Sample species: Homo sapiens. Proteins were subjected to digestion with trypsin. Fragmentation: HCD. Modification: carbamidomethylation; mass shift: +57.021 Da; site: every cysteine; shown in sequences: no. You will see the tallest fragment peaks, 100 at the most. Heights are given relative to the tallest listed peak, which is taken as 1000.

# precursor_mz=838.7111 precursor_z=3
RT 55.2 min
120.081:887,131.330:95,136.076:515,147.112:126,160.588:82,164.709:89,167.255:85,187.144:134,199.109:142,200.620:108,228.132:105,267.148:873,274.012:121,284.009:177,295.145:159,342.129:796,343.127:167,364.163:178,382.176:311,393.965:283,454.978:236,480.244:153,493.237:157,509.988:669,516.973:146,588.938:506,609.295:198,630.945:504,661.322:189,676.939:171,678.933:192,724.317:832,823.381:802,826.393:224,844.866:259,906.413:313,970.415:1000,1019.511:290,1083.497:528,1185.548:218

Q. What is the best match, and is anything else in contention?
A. FFSLTETPEDYTLM(+15.99)VDEEGFK, near certain, 99%

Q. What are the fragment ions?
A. F immonium 120.081, Y immonium 136.076, y1 147.112, int(TP) 199.109, a2 267.148, b2 295.145, int(PED) 342.129, b3-H2O 364.163, b3 382.176, y4 480.244, y5 609.295, y6 724.317, y7 823.381, b7 826.393, y14++ 844.866, y8-CH4SO 906.413, y8 970.415, y9 1083.497

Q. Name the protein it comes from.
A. Cytosolic arginine sensor for mTORC1 subunit 1 (CASTOR1, Q8WTX7), residues 41 to 61.